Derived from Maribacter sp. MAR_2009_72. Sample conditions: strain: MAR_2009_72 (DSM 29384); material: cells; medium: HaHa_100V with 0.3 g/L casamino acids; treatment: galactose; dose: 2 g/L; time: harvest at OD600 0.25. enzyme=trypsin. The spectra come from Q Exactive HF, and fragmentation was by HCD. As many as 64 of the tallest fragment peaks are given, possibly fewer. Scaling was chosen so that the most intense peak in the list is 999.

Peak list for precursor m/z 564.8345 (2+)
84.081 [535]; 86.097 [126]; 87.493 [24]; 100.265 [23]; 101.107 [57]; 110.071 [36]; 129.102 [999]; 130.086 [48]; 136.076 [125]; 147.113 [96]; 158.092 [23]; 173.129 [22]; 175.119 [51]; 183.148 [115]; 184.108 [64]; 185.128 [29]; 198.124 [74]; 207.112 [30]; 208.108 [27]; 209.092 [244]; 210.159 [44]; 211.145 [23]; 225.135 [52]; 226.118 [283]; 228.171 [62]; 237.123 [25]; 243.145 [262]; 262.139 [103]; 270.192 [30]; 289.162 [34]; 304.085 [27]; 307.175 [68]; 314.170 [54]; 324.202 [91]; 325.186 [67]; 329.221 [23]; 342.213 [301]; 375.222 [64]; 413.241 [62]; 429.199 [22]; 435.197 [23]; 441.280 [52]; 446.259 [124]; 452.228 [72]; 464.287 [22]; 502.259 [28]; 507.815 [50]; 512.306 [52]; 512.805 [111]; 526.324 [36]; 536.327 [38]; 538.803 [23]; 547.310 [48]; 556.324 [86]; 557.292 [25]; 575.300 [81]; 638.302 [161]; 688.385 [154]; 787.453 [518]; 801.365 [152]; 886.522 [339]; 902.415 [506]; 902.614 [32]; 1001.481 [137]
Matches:
1. NKVVIEALDK - 0.99
Error: -0.5 ppm; Bonds covered: 9 of 9; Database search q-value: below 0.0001; Measured neutral mass: 1127.654 Da; Order taken from the database: none
Peak identities:
84.081 [535] <immonium K-NH3>; 86.097 [126] <immonium L/I>; 87.493 [24] <?>; 100.265 [23] <?>; 101.107 [57] <immonium K>; 110.071 [36] <?>; 129.102 [999] <y1-H2O>; 130.086 [48] <y1-NH3>; 136.076 [125] <?>; 147.113 [96] <y1>; 158.092 [23] <?>; 173.129 [22] <?>; 175.119 [51] <?>; 183.148 [115] <?>; 184.108 [64] <?>; 185.128 [29] <?>; 198.124 [74] <?>; 207.112 [30] <?>; 208.108 [27] <?>; 209.092 [244] <?>; 210.159 [44] <?>; 211.145 [23] <?>; 225.135 [52] <b2-H2O>; 226.118 [283] <b2-NH3>; 228.171 [62] <?>; 237.123 [25] <?>; 243.145 [262] <b2>; 262.139 [103] <y2>; 270.192 [30] <?>; 289.162 [34] <?>; 304.085 [27] <?>; 307.175 [68] <?>; 314.170 [54] <internal-IEA>; 324.202 [91] <b3-H2O>; 325.186 [67] <b3-NH3>; 329.221 [23] <?>; 342.213 [301] <b3>; 375.222 [64] <y3>; 413.241 [62] <internal-VIEA>; 429.199 [22] <internal-EALD>; 435.197 [23] <?>; 441.280 [52] <b4>; 446.259 [124] <y4>; 452.228 [72] <?>; 464.287 [22] <?>; 502.259 [28] <?>; 507.815 [50] <y9++>; 512.306 [52] <?>; 512.805 [111] <?>; 526.324 [36] <?>; 536.327 [38] <?>; 538.803 [23] <?>; 547.310 [48] <?>; 556.324 [86] <parent-NH3++>; 557.292 [25] <y5-H2O>; 575.300 [81] <y5>; 638.302 [161] <?>; 688.385 [154] <y6>; 787.453 [518] <y7>; 801.365 [152] <?>; 886.522 [339] <y8>; 902.415 [506] <?>; 902.614 [32] <?>; 1001.481 [137] <?>
Looks chimeric with: KVTYWYGGR (2+, m/z 565.29): y1 175.119, b2 228.171, y3 289.162, y5 638.302, y6 801.365, y7 902.415, y8 1001.481